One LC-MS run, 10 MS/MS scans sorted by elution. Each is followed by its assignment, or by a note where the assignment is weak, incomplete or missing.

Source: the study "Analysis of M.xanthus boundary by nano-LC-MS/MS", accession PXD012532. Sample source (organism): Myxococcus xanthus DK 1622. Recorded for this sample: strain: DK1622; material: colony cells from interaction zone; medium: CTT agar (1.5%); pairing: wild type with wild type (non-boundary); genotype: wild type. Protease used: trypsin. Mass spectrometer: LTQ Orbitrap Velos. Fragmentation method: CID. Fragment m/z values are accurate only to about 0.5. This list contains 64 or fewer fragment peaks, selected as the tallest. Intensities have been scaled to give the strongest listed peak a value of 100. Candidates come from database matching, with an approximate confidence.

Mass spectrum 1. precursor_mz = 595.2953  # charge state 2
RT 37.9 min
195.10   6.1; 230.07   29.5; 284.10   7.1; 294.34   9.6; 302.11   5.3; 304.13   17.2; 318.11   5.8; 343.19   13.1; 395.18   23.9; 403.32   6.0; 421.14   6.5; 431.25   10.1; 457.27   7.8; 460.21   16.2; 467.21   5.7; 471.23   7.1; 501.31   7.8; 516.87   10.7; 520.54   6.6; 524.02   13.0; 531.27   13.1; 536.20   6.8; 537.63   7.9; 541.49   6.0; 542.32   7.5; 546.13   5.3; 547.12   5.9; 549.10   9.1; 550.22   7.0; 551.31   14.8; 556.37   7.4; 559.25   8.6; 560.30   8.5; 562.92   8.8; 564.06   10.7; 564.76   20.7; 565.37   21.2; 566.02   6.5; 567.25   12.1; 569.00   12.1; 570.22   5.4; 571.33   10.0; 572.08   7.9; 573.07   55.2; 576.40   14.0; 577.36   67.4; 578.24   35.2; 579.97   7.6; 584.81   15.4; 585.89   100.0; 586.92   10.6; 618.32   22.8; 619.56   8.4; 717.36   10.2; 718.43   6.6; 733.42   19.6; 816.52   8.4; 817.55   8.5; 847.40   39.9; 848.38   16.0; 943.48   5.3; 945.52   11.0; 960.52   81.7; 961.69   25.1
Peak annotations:
304.13,y2 +ER
403.32,y3 +V
460.21,y4 +G
531.27,y5 +A
618.32,y6 +S
733.42,y7 +D
847.40,y8 +N
960.52,y9 +L
230.07,b2 +TQ
343.19,b3 +L
457.27,b4 +N
943.48,y9-NH3
585.89,precursor-H2O^2+
848.38,y8 M+1
961.69,y9 M+1
Rank 1: TQLNDSAGVER (almost certain, 99%)
Explained intensity: 41%
From protein: DEAD/DEAH box helicase (MXAN_4864, Q1D2V0)

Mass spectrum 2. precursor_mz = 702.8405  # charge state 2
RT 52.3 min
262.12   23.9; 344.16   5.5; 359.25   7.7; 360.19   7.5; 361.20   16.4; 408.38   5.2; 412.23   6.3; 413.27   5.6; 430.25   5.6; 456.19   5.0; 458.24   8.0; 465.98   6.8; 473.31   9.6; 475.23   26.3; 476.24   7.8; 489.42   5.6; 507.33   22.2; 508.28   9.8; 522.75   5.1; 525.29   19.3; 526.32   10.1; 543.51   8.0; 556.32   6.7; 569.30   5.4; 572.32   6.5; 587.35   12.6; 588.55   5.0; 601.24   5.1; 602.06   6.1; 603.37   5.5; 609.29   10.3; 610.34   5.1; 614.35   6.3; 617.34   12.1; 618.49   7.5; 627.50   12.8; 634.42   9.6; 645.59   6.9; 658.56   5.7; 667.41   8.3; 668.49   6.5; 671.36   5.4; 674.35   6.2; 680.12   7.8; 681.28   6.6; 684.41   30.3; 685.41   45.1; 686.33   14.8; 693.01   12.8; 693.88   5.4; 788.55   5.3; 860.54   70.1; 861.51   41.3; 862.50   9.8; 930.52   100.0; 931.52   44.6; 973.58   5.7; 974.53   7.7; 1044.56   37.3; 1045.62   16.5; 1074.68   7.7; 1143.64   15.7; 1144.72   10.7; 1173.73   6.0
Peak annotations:
489.42,y5
617.34,y7 +GA
930.52,y10 +PES
1044.56,y11 +N
522.75,y11^2+
1143.64,y12 +V
262.12,b2 +FN
361.20,b3 +V
475.23,b4 +N
572.32,b5 +P
344.16,b3-NH3
458.24,b4-NH3
684.41,b6-NH3
476.24,b4 M+1
931.52,y10 M+1
1045.62,y11 M+1
1144.72,y12 M+1
Rank 1: FNVNPESGAEAAAK (almost certain, 99%)
Explained intensity: 42%
From protein: Translation initiation factor IF-2 (infB, Q1DAM6)

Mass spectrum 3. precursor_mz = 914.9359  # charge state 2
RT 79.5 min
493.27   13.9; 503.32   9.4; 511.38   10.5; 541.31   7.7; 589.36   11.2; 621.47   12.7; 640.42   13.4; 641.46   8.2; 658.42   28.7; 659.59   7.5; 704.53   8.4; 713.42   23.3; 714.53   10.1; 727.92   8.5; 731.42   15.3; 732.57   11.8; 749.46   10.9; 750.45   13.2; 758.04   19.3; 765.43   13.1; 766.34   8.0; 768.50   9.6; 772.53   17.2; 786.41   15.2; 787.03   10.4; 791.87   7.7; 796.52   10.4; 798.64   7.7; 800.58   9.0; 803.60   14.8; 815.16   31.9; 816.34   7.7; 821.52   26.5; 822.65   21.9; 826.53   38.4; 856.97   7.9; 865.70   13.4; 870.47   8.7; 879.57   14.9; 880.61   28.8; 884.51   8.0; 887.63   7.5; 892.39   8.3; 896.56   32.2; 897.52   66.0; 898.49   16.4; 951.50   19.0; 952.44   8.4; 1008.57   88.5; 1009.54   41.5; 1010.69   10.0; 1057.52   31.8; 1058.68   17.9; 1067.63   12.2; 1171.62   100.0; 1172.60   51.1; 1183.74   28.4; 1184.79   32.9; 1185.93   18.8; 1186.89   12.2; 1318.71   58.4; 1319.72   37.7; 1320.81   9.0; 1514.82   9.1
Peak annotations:
503.32,y5
765.43,y7 +FD
880.61,y8 +D
951.50,y9 +A
1008.57,y10 +G
1171.62,y11 +Y
1318.71,y12 +F
1514.82,y14 +PV
758.04,y14^2+
786.41,y15^2+ +G
815.16,y16^2+ +G
865.70,y17^2+ +T
511.38,b6
658.42,b7 +F
821.52,b8 +Y
493.27,b6-H2O
640.42,b7-H2O
659.59,b7 M+1
766.34,y7 M+1
952.44,y9 M+1
1009.54,y10 M+1
1172.60,y11 M+1
1319.72,y12 M+1
Rank 1: VTGGPVFYGADFDGGLEK (almost certain, 99%)
Explained intensity: 51%
From protein: Lipoprotein (MXAN_4400, Q1D450)

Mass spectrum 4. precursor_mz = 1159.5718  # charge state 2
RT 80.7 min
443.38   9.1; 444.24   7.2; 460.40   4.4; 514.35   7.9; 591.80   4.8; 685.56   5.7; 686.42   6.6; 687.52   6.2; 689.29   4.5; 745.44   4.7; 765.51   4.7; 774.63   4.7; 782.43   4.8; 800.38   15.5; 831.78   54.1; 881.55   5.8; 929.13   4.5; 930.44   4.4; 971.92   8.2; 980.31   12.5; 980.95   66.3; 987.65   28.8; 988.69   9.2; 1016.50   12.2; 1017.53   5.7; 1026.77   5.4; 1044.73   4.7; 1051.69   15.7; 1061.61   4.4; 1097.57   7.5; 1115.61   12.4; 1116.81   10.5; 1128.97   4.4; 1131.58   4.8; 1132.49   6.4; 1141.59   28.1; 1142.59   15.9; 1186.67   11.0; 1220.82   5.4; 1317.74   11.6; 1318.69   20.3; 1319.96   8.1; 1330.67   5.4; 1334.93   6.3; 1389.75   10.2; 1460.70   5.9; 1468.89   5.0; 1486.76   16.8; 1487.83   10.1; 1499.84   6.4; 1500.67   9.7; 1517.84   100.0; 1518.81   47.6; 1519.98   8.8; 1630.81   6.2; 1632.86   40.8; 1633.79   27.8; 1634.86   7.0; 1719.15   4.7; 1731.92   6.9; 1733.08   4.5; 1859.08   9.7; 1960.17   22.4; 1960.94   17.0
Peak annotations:
460.40,y4
774.63,y8
930.44,y10 +VG
987.65,y11 +G
1115.61,y12 +Q
1186.67,y13 +A
1517.84,y16 +PSF
1632.86,y17 +D
1731.92,y18 +V
1960.17,y20 +PM
980.95,y20^2+
1016.50,y21^2+ +A
1051.69,y22^2+ +A
800.38,b8
1131.58,b11 +PSF
1330.67,b13 +AQ
1486.76,b15 +GV
1630.81,b17 +GS
443.38,y4-NH3
1097.57,y12-H2O
1499.84,y16-H2O
782.43,b8-H2O
1468.89,b15-H2O
988.69,y11 M+1
1487.83,b15 M+1
1518.81,y16 M+1
1633.79,y17 M+1
1733.08,y18 M+1
Rank 1: SQAAPMVDPSFAQGVGSGGIGDLR selected as M+1 (highly likely, 90%)
Explained intensity: 60%
From protein: OmpA domain protein (MXAN_5598, Q1D0T6)

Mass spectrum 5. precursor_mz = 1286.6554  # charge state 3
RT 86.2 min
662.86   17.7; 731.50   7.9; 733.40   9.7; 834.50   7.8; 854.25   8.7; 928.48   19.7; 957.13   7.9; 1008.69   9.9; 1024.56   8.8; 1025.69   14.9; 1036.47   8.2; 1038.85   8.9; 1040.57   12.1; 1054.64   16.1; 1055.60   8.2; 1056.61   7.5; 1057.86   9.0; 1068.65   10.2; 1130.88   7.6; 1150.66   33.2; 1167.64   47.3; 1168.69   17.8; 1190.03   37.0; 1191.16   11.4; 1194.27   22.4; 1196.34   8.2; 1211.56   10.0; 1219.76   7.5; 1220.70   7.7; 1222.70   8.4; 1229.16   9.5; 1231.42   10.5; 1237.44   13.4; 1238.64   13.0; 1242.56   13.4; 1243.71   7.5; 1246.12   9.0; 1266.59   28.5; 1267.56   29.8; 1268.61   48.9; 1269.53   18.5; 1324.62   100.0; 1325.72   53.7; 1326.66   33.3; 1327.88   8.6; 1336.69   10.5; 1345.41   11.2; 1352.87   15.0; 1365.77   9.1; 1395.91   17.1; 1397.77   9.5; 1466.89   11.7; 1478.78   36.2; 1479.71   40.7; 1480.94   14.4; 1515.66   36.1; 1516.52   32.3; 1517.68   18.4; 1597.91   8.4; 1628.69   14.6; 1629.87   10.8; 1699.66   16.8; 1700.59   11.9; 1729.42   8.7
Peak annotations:
928.48,y8
1324.62,y12
662.86,y12^2+
1466.89,y14 +AA
1190.03,y23^2+
1246.12,y24^2+ +I
1345.41,y26^2+ +PT
1068.65,b9
1167.64,b10 +V
1365.77,b12 +PT
1478.78,b13 +I
1231.42,b23^2+
1266.59,b24^2+ +A
1040.57,a9
1168.69,b10 M+1
1325.72,y12 M+1
1479.71,b13 M+1
Rank 1: RQESLPVEEVPTIPMEPVGETAAAPPAMPETSLPER selected as M+2 (highly likely, 90%)
Explained intensity: 41%
From protein: DUF3014 domain-containing protein (MXAN_3771, Q1D5X0)

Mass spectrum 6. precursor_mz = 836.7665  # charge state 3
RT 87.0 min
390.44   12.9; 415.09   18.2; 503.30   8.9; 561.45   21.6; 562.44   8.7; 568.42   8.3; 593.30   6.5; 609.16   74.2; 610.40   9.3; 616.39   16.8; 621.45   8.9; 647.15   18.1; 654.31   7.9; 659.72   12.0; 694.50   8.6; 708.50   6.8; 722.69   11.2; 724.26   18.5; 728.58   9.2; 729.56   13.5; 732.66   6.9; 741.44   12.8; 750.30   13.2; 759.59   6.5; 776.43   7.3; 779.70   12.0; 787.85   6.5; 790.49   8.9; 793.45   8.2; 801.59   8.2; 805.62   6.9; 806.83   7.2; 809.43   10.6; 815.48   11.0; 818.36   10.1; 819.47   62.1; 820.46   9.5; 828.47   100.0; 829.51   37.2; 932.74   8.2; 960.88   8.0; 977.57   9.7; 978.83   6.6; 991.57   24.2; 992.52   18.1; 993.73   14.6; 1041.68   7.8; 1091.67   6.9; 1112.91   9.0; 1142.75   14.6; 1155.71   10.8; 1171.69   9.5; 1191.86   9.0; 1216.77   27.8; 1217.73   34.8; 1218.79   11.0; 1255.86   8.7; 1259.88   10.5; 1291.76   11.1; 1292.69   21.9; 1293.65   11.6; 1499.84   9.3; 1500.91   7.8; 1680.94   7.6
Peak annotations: nothing assigned
Rank 1: no confident match

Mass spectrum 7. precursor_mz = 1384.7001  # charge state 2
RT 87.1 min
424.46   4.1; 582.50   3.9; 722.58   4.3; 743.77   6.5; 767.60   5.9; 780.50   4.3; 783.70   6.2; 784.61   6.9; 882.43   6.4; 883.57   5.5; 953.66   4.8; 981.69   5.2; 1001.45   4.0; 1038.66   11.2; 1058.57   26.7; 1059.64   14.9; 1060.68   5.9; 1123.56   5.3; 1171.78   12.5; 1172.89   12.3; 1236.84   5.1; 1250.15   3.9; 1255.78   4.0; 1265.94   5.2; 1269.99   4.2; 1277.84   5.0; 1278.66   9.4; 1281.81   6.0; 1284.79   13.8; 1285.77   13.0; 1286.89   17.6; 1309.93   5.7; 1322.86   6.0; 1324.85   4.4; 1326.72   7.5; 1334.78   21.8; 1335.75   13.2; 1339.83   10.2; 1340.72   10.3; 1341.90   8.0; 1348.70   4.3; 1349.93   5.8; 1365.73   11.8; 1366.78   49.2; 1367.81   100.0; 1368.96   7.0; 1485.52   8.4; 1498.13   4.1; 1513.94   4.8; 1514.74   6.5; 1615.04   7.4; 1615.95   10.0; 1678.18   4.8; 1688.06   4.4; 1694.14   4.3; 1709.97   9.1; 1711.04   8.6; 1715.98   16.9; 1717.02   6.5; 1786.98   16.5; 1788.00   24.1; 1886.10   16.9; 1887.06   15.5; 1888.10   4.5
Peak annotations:
1058.57,y11
1171.78,y12 +I
1284.79,y13 +I
1513.94,y15 +ND
1615.04,y16 +T
1715.98,y17 +T
1786.98,y18 +A
1886.10,y19 +V
1334.78,y26^2+
767.60,b7
882.43,b8 +D
981.69,b9 +V
1709.97,b16
582.50,y5-NH3
1236.84,b12-H2O
953.66,a9
1340.72,a13
1059.64,y11 M+1
1285.77,y13 M+1
1711.04,b16 M+1
1717.02,y17 M+1
1887.06,y19 M+1
Rank 1: VPPQTPFDVATTNDIIGGNSGSPLVDR selected as M+1 (highly likely, 85%) or VPPQTPFDVATTN[+0.9840]DIIGGNSGSPLVDR (less likely, 5%)
The extra dalton could be deamidation or an isotope peak.
Explained intensity: 36%
From protein: Dipeptidyl-peptidase (MXAN_0870, Q1DDZ2)

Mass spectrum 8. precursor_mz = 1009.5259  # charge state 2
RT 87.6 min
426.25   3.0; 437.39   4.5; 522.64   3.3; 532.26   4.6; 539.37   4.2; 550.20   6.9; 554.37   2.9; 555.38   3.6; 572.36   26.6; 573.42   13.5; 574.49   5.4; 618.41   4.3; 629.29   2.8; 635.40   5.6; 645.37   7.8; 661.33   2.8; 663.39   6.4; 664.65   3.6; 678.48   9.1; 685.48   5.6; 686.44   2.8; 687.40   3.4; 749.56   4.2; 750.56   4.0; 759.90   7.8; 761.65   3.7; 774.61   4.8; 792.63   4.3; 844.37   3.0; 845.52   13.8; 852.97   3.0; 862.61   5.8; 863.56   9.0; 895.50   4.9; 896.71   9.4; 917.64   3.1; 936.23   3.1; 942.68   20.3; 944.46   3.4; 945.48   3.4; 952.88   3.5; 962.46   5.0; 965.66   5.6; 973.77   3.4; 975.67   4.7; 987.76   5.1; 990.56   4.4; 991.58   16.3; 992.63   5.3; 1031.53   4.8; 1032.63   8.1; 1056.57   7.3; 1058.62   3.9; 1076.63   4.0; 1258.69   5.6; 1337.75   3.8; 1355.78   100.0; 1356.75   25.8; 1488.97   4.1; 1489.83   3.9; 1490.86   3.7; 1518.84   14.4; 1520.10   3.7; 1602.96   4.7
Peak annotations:
687.40,y6
845.52,y8 +GT
942.68,y9 +P
1056.57,y10 +N
1258.69,y12 +SD
1355.78,y13 +P
678.48,y13^2+
1518.84,y14 +Y
759.90,y14^2+
852.97,y15^2+ +W
896.71,y16^2+ +S
663.39,b5
962.46,b8 +PSD
1076.63,b9 +N
1337.75,y13-H2O
645.37,b5-H2O
944.46,b8-H2O
1058.62,b9-H2O
635.40,a5
1356.75,y13 M+1
Rank 1: ILSWYPSDNPGTLTNLAR (almost certain, 99%)
Explained intensity: 53%
From protein: fructose-bisphosphate aldolase (MXAN_3743, Q1D5Z8)

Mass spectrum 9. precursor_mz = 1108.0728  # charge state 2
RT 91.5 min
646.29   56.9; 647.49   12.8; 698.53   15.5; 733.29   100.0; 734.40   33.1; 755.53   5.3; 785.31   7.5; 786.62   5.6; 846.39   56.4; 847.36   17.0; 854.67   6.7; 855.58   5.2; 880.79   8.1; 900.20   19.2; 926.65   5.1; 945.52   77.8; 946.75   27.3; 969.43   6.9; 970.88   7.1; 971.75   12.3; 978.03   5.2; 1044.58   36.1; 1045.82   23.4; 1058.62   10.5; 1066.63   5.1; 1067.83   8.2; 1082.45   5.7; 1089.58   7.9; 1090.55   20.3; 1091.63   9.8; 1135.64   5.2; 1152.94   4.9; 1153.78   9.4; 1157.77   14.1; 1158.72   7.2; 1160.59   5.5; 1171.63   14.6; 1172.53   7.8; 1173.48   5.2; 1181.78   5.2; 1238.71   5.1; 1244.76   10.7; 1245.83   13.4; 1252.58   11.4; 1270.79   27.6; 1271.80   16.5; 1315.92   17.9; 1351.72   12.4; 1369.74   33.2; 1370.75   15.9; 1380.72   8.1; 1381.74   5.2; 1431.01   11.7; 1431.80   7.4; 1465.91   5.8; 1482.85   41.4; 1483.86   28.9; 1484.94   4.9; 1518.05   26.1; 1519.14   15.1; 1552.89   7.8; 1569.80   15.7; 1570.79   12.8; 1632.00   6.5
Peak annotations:
646.29,y6
733.29,y7 +S
846.39,y8 +L
945.52,y9 +V
1044.58,y10 +V
1157.77,y11 +L
1244.76,y12 +S
1315.92,y13 +A
1431.01,y14 +D
1518.05,y15 +S
698.53,b7
785.31,b8 +S
1058.62,b11 +DAS
1171.63,b12 +L
1270.79,b13 +V
1369.74,b14 +V
1482.85,b15 +L
1569.80,b16 +S
1252.58,b13-H2O
1351.72,b14-H2O
900.20,y18^2+ or b9
647.49,y6 M+1
734.40,y7 M+1
847.36,y8 M+1
1158.72,y11 M+1
1172.53,b12 M+1
1271.80,b13 M+1
1370.75,b14 M+1
1483.86,b15 M+1
1519.14,y15 M+1
1570.79,b16 M+1
Rank 1: GIMDPALSDASLVVLSPETSGR (highly likely, 90%)
Explained intensity: 74%
From protein: Tetratricopeptide repeat protein (MXAN_0945, Q1DDR7)

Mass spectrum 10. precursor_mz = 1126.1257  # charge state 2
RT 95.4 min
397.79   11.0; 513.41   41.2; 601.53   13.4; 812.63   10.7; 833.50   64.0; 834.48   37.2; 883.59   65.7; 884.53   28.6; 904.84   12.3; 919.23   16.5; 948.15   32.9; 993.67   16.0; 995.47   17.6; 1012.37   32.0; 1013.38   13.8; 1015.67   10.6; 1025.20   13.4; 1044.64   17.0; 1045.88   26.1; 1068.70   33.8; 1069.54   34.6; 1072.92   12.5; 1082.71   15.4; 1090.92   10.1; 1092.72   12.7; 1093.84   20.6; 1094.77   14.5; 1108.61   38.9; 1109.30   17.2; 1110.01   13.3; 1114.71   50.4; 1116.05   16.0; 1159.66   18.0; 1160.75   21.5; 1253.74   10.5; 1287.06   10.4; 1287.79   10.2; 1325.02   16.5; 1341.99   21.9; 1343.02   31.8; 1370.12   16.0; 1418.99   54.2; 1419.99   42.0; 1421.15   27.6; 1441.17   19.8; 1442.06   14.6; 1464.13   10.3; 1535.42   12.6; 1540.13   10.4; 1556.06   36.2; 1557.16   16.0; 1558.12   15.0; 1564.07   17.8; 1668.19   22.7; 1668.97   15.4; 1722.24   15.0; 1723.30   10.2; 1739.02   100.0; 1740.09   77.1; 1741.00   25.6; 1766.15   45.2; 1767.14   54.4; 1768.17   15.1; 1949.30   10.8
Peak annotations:
513.41,y5
1092.72,y11
1418.99,y14 +VNL
1556.06,y15 +D[+21.9819]
1766.15,y17 +PI
883.59,y17^2+
919.23,y18^2+ +A
1012.37,y20^2+ +EG
1068.70,y21^2+ +I
833.50,b8
1159.66,b11 +VNL
1739.02,b17
1949.30,b19 +PI
834.48,b8 M+1
1419.99,y14 M+1
1557.16,y15 M+1
1740.09,b17 M+1
1767.14,y17 M+1
Rank 1: DIEGAPIDVNLPIGQLAPIVGK with a sodium ion in place of a proton (+21.982 Da); the site is not settled (highly likely, 90%)
From protein: Lipoprotein (MXAN_4747, Q1D364)